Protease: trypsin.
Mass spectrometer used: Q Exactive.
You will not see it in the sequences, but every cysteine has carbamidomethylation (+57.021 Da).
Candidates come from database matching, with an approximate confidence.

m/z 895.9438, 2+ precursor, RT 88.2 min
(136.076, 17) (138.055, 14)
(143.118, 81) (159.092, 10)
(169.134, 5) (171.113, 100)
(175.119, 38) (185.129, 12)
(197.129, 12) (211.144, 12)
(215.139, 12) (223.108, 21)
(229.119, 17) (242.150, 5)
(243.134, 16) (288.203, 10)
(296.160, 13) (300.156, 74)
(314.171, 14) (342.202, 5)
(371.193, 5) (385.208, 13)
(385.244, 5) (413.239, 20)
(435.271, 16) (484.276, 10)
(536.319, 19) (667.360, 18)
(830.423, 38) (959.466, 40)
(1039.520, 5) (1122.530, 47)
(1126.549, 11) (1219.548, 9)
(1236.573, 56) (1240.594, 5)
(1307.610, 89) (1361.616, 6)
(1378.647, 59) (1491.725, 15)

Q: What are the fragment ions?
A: 175.119 -> y(1) | 288.203 -> y(2) | 435.271 -> y(3) | 536.319 -> y(4) | 667.360 -> y(5) | 830.423 -> y(6) | 959.466 -> y(7) | 1122.530 -> y(8) | 1236.573 -> y(9) | 1307.610 -> y(10) | 1378.647 -> y(11) | 1491.725 -> y(12) | 171.113 -> b(2) | 300.156 -> b(3) | 413.239 -> b(4) | 484.276 -> b(5) | 1219.548 -> y(9)-NH3 | 1361.616 -> y(11)-NH3 | 143.118 -> a(2) | 385.244 -> a(4) | 185.129 -> int(LA) | 215.139 -> int(EL-CO) | 229.119 -> int(VE) | 243.134 -> int(EL) | 296.160 -> int(ELA-H2O) | 314.171 -> int(ELA) | 342.202 -> int(VEL) | 385.208 -> int(ELAA) | 136.076 -> imm. Y

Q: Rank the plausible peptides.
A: AVELAANYEYMTFIR (99%)

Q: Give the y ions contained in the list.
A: y1, y2, y3, y4, y5, y6, y7, y8, y9, y10, y11 and y12.